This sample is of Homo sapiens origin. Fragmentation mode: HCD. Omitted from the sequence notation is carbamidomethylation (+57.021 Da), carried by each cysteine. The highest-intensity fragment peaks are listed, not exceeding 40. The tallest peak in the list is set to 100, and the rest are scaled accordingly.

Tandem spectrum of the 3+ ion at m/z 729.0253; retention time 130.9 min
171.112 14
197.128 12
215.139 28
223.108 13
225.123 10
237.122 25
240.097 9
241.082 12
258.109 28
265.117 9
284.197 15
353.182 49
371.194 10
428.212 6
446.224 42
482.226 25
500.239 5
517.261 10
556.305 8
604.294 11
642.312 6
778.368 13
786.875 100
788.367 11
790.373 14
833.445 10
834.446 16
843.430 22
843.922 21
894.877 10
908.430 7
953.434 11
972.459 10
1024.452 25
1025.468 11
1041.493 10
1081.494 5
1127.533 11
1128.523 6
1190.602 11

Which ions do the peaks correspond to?
446.224 [y4+] | 517.261 [y5+] | 604.294 [y6+] | 790.373 [y7+] | 953.434 [y8+] | 1081.494 [y9+] | 786.875 [y14++] | 371.194 [b3+] | 500.239 [b4+] | 428.212 [y4-H2O+] | 778.368 [y14-NH3++] | 225.123 [b2-H2O+] | 353.182 [b3-H2O+] | 482.226 [b4-H2O+] | 215.139 [a2+] | 171.112 [internal GL] | 240.097 [internal QE-H2O] | 258.109 [internal QE]

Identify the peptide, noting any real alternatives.
#1 ELQELPGLSHQYWSAPSDK, probability 0.95

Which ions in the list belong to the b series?
b3 and b4.

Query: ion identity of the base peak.
At m/z 786.875 the ion is y14++, which denotes the last 14 residues (PGLSHQYWSAPSDK), charge 2+.

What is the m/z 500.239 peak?
mz=500.239; ion=b4+; description=the first 4 residues (ELQE), charge 1+

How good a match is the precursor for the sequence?
Compared with the calculated m/z (729.0235), the error amounts to +2.4 ppm.